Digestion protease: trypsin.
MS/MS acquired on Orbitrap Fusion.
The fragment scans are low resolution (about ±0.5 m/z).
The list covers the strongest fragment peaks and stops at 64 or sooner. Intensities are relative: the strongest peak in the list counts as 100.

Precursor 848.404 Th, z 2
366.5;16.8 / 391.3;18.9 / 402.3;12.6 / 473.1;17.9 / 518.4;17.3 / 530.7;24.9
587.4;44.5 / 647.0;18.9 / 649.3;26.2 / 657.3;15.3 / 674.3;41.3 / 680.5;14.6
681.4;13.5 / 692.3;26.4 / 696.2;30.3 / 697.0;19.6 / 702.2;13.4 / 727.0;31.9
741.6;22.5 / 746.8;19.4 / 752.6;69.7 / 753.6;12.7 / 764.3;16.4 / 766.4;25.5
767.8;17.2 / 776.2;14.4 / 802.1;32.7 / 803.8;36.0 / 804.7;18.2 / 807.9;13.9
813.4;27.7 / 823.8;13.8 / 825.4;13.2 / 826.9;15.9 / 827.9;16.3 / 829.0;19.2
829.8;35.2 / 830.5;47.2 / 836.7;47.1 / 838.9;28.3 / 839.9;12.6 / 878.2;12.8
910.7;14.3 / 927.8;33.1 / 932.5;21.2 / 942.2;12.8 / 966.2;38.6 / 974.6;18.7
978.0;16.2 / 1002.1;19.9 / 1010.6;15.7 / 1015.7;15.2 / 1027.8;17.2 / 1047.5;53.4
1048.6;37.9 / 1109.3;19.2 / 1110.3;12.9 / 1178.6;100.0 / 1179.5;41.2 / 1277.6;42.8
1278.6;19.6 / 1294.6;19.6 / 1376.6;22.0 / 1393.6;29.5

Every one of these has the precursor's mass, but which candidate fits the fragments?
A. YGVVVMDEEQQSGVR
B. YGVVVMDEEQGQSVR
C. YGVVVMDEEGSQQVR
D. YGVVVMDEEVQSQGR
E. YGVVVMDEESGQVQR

E fits best. The b and y ions that match come to 13 for A, 12 for B, 14 for C, 12 for D and 17 for E.

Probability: 99%
Ions assigned:
| m/z | ion |
|---|---|
| 391.3 | a4 |
| 402.3 | y3 |
| 518.4 | b5 |
| 587.4 | y5 |
| 649.3 | b6 |
| 674.3 | y6 |
| 764.3 | b7 |
| 932.5 | y8 |
| 1047.5 | y9 |
| 1048.6 | y9 iso1 |
| 1178.6 | y10 |
| 1179.5 | y10 iso1 |
| 1277.6 | y11 |
| 1278.6 | y11 iso1 |
| 1294.6 | b12 |
| 1376.6 | y12 |
| 1393.6 | b13 |